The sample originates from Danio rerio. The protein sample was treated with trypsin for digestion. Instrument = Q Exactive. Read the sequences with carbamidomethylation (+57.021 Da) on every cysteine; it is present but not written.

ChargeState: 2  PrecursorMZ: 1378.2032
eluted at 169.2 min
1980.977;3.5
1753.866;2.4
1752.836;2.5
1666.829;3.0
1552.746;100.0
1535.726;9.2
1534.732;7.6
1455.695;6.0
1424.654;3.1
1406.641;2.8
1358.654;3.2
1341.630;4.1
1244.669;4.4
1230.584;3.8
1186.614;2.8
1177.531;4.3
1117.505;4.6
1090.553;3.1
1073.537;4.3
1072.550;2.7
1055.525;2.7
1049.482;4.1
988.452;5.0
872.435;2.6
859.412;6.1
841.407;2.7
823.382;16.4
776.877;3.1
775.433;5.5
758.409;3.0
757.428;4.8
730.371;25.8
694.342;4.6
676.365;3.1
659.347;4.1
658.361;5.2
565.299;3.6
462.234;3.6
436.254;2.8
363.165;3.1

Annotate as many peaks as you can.
363.165 = int. TFN | 436.254 = int. IPPQ | 462.234 = int. TFNV | 565.299 = int. PPQLE | 658.361 = b6-H2O+ | 676.365 = b6+ | 694.342 = int. PPQLEE | 730.371 = y6+ | 757.428 = b7-H2O+ | 758.409 = b7-NH3+ | 775.433 = b7+ | 776.877 = y13++ | 841.407 = y7-H2O+ | 859.412 = y7+ | 988.452 = y8+ | 1072.550 = b10-H2O+ | 1073.537 = b10-NH3+ | 1090.553 = b10+ | 1117.505 = y9+ | 1186.614 = b11-NH3+ | 1230.584 = y10+ | 1341.630 = y11-NH3+ | 1358.654 = y11+ | 1455.695 = y12+ | 1534.732 = y13-H2O+ | 1535.726 = y13-NH3+ | 1552.746 = y13+

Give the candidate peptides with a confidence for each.
VTITFNVNNSIPPQLEEEPEQTQK, 90%

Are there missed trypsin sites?
None present.